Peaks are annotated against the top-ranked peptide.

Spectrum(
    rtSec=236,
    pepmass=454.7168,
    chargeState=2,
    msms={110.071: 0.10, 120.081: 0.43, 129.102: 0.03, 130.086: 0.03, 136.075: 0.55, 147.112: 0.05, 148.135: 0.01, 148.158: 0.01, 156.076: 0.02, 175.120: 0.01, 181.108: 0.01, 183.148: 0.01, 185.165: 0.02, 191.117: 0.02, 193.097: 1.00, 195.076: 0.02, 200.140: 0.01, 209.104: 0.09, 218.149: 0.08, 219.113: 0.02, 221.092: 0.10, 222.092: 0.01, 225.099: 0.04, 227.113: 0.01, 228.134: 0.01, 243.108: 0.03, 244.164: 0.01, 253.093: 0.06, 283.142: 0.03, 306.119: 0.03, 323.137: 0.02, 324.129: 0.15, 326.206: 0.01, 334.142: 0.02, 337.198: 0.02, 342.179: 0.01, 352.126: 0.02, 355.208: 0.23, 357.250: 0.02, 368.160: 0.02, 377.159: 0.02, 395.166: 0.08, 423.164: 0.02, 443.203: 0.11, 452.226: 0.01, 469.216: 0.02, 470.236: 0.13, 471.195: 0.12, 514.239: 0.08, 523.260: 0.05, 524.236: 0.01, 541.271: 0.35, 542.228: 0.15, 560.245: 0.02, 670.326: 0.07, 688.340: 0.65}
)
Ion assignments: 147.11 (y1 +K), 218.15 (y2 +A), 355.21 (y3 +H), 470.24 (y4 +D), 541.27 (y5 +A), 688.34 (y6 +F), 221.09 (b2 +GY), 368.16 (b3 +F), 129.10 (y1-H2O), 130.09 (y1-NH3), 200.14 (y2-H2O), 337.20 (y3-H2O), 452.23 (y4-H2O), 523.26 (y5-H2O), 670.33 (y6-H2O), 193.10 (a2), 181.11 (HA-CO internal), 191.12 (FA-CO internal), 209.10 (HA internal), 219.11 (FA internal), 225.10 (DH-CO internal), 253.09 (DH internal), 324.13 (ADH internal), 395.17 (ADHA internal), 471.20 (FADH internal), 110.07 (immonium H), 120.08 (immonium F), 136.08 (immonium Y)
Call: GYFADHAK, 0.99
Modifications: none; Matched intensity: 85%; Backbone bonds with an ion: 6 of 7; Neutral mass: 907.419 Da

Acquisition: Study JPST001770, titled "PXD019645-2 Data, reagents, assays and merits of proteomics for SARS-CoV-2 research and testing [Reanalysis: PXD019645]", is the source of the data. Protease: trypsin. Instrument | Orbitrap Fusion Lumos.